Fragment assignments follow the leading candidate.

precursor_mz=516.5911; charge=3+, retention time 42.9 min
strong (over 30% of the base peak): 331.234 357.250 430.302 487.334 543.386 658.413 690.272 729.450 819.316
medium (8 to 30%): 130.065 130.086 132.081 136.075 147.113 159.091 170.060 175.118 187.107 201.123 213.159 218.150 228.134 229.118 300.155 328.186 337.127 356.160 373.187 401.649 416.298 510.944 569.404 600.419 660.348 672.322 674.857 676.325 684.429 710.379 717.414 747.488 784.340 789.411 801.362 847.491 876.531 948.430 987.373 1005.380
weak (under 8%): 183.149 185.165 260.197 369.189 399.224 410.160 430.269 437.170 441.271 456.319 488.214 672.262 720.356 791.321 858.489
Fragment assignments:
130.09	y1-NH3
147.11	y1
159.09	imm. W
185.17	internal LV-CO
201.12	y2-NH3
213.16	internal LV
218.15	y2
229.12	internal DL
300.16	internal ADL
328.19	internal DLV
331.23	y3
337.13	b5-NH3++
356.16	b2-NH3
373.19	b2
399.22	internal ADLV
401.65	b6-NH3++
410.16	b6++
430.30	y4
437.17	b7-NH3++
441.27	internal DLVL
488.21	b3
543.39	y5
658.41	y6
672.26	b5-H2O
690.27	b5
729.45	y7
791.32	a6
819.32	b6
858.49	y8
987.37	b8-H2O
1005.38	b8
First choice: WK[+58.0055]DSDEADLVLAK (moderate)
Observed mass: 1546.751 Da

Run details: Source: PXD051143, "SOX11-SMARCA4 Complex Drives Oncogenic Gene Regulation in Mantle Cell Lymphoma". The sample originates from Homo sapiens. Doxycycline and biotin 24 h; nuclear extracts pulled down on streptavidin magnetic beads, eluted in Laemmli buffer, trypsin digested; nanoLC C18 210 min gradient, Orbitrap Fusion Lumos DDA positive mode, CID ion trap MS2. Conditions of this sample: strain: JVM2; material: nuclear protein extract; genotype: BioID2-SOX11 fusion; treatment: doxycycline 0.1 ug/mL and biotin 50 uM; time: 24 h; extract: streptavidin pull-down of biotinylated proteins. Enzyme used for proteolysis: trypsin. MS instrument: Orbitrap Fusion Lumos | fragmentation: HCD.